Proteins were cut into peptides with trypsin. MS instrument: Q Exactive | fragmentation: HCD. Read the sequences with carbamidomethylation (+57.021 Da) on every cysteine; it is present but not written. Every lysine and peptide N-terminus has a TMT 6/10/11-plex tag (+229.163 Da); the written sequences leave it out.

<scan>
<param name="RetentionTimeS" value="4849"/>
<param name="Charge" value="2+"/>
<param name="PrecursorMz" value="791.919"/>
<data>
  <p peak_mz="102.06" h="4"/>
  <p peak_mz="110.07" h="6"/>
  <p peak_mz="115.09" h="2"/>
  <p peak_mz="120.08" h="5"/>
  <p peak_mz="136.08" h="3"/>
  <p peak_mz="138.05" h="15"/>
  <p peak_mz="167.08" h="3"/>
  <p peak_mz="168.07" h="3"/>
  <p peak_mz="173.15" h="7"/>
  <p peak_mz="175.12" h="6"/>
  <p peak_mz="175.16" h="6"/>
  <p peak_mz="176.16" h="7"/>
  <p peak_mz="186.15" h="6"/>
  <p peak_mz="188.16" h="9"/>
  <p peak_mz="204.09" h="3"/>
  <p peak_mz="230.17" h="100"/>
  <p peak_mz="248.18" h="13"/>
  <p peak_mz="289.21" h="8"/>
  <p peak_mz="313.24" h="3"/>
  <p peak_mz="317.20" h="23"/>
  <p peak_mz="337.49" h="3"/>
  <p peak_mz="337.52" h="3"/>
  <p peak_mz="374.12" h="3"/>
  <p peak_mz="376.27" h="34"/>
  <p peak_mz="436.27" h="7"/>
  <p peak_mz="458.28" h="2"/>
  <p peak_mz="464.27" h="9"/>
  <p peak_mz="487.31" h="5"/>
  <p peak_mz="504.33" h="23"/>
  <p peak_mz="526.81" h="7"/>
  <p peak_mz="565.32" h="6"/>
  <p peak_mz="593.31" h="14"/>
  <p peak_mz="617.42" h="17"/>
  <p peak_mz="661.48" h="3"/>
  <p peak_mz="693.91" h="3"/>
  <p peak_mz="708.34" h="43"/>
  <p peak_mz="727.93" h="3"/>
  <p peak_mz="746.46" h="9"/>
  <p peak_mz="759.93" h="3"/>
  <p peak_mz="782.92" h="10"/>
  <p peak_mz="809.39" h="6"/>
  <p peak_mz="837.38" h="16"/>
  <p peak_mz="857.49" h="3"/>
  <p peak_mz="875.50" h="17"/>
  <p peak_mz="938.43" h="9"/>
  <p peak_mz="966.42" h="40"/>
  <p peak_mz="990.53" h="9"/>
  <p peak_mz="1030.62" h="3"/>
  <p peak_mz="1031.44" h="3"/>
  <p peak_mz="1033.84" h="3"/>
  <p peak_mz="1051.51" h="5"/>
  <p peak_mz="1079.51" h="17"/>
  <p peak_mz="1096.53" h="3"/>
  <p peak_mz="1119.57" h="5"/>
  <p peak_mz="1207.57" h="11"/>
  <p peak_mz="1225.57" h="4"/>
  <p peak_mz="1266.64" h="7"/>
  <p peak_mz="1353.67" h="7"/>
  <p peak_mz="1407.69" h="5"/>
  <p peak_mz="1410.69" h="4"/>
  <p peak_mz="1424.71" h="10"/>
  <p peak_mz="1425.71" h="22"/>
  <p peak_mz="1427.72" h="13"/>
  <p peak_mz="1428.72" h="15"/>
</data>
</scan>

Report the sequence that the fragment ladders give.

Precursor m/z 791.919 at 2+ works out to 1581.823 Da neutral mass.

Take water plus a proton (19.018) as the start and read the y series from the C-terminus:
y1 376.27: +357.25 = K(+229.16)
y2 504.33: +128.06 = Q
y3 617.42: +113.09 = L/I
y4 746.46: +129.04 = E
y5 875.50: +129.04 = E
y6 990.53: +115.03 = D
y7 1119.57: +129.04 = E
y8 1266.64: +147.07 = F
From the final y ion to the full peptide (MH+): 316.19 = S with the terminal +229.16

b ions: N-terminus first, starting mass one proton (1.007):
b1 317.20: +316.19 = S with the terminal +229.16
b2 464.27: +147.07 = F
b3 593.31: +129.04 = E
b4 708.34: +115.03 = D
b5 837.38: +129.04 = E
b6 966.42: +129.04 = E
b7 1079.51: +113.09 = L/I
b8 1207.57: +128.06 = Q
Delta mass, final b ion to full peptide (MH+ minus water): 357.25 = K(+229.16)

Record: peptide SFEDEEIQK, matched; mass 1581.829 Da, calculated. The ladders do not distinguish L from I.

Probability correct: 99%
Labelled peaks: immonium E (102.06) | immonium F (120.08) | whole tag (230.17) | a1 (289.21) | b1 (317.20) | int. EDE (374.12) | y1 (376.27) | a2 (436.27) | b2 (464.27) | y2-NH3 (487.31) | y2 (504.33) | a3 (565.32) | b3 (593.31) | y3 (617.42) | b4 (708.34) | y4 (746.46) | p-H2O++ (782.92) | a5 (809.39) | b5 (837.38) | y5-H2O (857.49) | y5 (875.50) | a6 (938.43) | b6 (966.42) | y6 (990.53) | a7 (1051.51) | b7 (1079.51) | y7 (1119.57) | b8 (1207.57) | y8 (1266.64)